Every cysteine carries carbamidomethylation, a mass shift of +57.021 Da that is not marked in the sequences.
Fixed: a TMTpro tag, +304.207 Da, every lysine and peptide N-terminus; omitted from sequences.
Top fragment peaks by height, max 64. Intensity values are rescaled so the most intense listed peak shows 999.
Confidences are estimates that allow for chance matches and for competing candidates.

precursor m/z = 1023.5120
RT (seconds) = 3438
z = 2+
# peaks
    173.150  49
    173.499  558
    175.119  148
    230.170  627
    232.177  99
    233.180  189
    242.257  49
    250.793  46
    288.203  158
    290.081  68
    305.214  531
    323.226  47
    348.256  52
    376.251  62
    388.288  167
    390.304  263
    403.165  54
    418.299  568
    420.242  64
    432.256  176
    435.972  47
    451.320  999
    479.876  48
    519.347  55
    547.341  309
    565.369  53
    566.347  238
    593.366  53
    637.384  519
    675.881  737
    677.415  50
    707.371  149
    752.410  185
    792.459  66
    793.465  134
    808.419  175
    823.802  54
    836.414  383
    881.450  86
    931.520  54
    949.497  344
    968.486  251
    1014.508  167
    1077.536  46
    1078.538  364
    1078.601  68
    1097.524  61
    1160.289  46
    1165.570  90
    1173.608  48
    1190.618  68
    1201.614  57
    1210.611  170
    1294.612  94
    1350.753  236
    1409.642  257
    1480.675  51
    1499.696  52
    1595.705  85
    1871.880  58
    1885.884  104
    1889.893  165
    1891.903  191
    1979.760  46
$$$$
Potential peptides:
1) LECELESEDADK (very strong)
Chemical formula: C73[13C]14H142N16[15N]4O33S; Theoretical neutral mass: 2045.0120 Da; Share of listed intensity explained: 57%; Cleavages seen: 11 of 11; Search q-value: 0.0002; Species: Rattus norvegicus
Peak annotations:
m/z 290.081: int. EC
m/z 305.214: tag ion
m/z 390.304: a1
m/z 403.165: int. CEL
m/z 418.299: b1
m/z 451.320: y1
m/z 519.347: a2
m/z 547.341: b2
m/z 566.347: y2
m/z 637.384: y3
m/z 707.371: b3
m/z 752.410: y4
m/z 808.419: a4
m/z 836.414: b4
m/z 881.450: y5
m/z 949.497: b5
m/z 968.486: y6
m/z 1014.508: precursor-H2O++
m/z 1078.538: b6
m/z 1097.524: y7
m/z 1165.570: b7
m/z 1210.611: y8
m/z 1294.612: b8
m/z 1409.642: b9
m/z 1480.675: b10
m/z 1499.696: y10
m/z 1595.705: b11

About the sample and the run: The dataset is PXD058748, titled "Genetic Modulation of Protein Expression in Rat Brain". The biological source of the sample is Rattus norvegicus. Experimental condition: material: whole brain. Digestion: trypsin. The peptide ions were fragmented by HCD; the mass spectrometer was Orbitrap Fusion.